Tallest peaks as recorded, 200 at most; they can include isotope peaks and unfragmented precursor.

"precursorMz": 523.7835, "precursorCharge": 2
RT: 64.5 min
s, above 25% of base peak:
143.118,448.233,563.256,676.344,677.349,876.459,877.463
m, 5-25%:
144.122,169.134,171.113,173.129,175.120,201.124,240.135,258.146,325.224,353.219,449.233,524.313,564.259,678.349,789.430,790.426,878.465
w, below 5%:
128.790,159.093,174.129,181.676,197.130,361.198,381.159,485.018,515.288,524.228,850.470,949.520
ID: GISLIDSWR
Probability: 99%
Other possibilities: none
Calculated monoisotopic mass: 1045.5556 Da; Mass error: -3.1 ppm; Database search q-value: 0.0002; Species: Aspergillus oryzae; Precursor neutral mass: 1045.552 Da; Stretches of unproven order: G1-I2
Peak identities:
143.118: a2
144.122: a2 isotope
159.093: W immonium
171.113: b2
173.129: internal IS-CO
175.120: y1
201.124: internal IS
240.135: b3-H2O
258.146: b3
353.219: b4-H2O
361.198: y2
448.233: y3
449.233: y3 isotope
563.256: y4
564.259: y4 isotope
676.344: y5
677.349: y5 isotope
678.349: y5 2nd isotope
789.430: y6
790.426: y6 isotope
876.459: y7
877.463: y7 isotope
878.465: y7 2nd isotope

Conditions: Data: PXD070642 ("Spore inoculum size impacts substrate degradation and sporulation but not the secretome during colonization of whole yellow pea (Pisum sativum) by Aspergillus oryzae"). Species listed for the study: Lathyrus oleraceus and Aspergillus oryzae RIB40. The sample: material: aqueous extract of colonized pea; time: 7 days; medium: whole yellow pea (solid-state fermentation). Enzyme used for proteolysis: trypsin. Analysis was carried out on Orbitrap Exploris 480.